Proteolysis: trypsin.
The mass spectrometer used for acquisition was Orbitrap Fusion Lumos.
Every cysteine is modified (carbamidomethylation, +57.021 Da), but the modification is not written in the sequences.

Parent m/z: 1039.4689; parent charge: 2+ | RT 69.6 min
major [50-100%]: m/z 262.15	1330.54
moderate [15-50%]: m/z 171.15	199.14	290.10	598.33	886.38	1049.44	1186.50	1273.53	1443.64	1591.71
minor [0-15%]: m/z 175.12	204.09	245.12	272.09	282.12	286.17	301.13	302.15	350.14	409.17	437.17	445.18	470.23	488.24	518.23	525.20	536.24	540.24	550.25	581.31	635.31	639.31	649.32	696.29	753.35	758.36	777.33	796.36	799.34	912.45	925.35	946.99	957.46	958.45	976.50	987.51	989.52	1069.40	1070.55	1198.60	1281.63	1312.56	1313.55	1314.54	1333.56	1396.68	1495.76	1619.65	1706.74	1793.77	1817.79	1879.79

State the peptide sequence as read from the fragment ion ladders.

Precursor: m/z 1039.4689; charge: 2+; neutral mass: 2076.923 Da.

The y-ion series, read from the C-terminus, with a start of 19.018 (water plus a proton):
y1 175.12: +156.10 = R
y2 262.15: +87.03 = S
y4 540.24: +278.09 = a gap consistent with D + Y, or F + M, or M + M(+15.99)
y5 639.31: +99.07 = V
y6 799.34: +160.03 = C(+57.02)
y7 886.38: +87.04 = S
y8 1049.44: +163.06 = Y
y9 1186.50: +137.06 = H
y10 1273.53: +87.03 = S
y11 1330.54: +57.01 = G
y12 1443.64: +113.10 = L/I
y 1879.79: +436.15 = an unassigned stretch
From the end of the y ladder to the whole peptide (MH+): 198.14 = a gap consistent with V + V

b ions: N-terminus first, starting mass one proton (1.007):
b2 199.14: +198.13 = a gap consistent with V + V
b3 286.17: +87.03 = S
b5 488.24: +202.07 = a gap consistent with A + M, or D + S
b6 635.31: +147.07 = F

The steps fix [198.13]S[202.07]FLGSHYSCV[278.09]SR, where a mass stands for residues that they leave open. L = Leu or Ile.

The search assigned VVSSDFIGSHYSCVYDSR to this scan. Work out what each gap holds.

198.13 = VV (calculated 198.137)
202.07 = SD (calculated 202.059)
278.09 = YD (calculated 278.090)
Total: 2076.921 Da calculated, 2076.923 Da from the precursor.

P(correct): 0.99
Peak identities: 175.12 is y1 | 262.15 is y2 | 540.24 is y4 | 639.31 is y5 | 799.34 is y6 | 886.38 is y7 | 1049.44 is y8 | 1186.50 is y9 | 1273.53 is y10 | 1330.54 is y11 | 1443.64 is y12 | 1879.79 is y16 | 199.14 is b2 | 286.17 is b3 | 488.24 is b5 | 635.31 is b6 | 245.12 is y2-NH3 | 1312.56 is y11-H2O | 470.23 is b5-H2O | 171.15 is a2 | 272.09 is SSD-H2O internal | 282.12 is GSH internal | 290.10 is SSD internal | 301.13 is HY internal | 350.14 is SDF internal | 437.17 is SSDF internal | 445.18 is GSHY internal